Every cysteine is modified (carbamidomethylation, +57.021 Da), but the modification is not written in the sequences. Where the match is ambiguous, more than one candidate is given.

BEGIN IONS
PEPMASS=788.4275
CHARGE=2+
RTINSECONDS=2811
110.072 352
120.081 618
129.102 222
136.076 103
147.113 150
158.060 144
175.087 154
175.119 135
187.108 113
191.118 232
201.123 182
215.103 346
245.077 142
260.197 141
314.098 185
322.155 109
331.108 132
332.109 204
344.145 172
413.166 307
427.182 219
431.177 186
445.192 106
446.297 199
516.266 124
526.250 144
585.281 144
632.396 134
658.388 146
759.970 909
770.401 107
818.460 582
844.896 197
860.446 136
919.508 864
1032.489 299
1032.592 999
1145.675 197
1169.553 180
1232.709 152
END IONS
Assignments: 147.113 (y1 +K) | 260.197 (y2 +I) | 446.297 (y4 +SV) | 632.396 (y6 +SV) | 818.460 (y8 +GE) | 919.508 (y9 +T) | 1032.592 (y10 +L) | 1145.675 (y11 +I) | 1232.709 (y12 +S) | 215.103 (b2 +VD) | 344.145 (b3 +Q(+0.98)) | 431.177 (b4 +S) | 129.102 (y1-18) | 413.166 (b4-18) | 526.250 (b5-18) | 187.108 (a2) | 201.123 (int. SI) | 245.077 (int. DQ(+0.98)) | 314.098 (int. DQ(+0.98)S-18) | 332.109 (int. DQ(+0.98)S) | 445.192 (int. DQ(+0.98)SI)
Top candidate: VDQ(+0.98)SILTGESVSVIK (high, 99%)
Mods: deamidation on Q3 | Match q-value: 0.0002 | Order not fixed by the main ion series: V1-D2, G8-E9, S10-V11, S12-V13

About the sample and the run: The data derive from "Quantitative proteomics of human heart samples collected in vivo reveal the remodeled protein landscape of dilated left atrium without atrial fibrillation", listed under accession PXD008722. Taxon: Homo sapiens. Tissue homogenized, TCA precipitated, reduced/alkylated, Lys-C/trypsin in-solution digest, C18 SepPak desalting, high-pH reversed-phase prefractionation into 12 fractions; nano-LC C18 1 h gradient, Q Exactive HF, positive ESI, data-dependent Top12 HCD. Sample conditions: material: right atrium biopsy; clinical group: mitral valve regurgitation; fraction: 7. Protease for the digest: trypsin. The spectra were recorded with HCD fragmentation.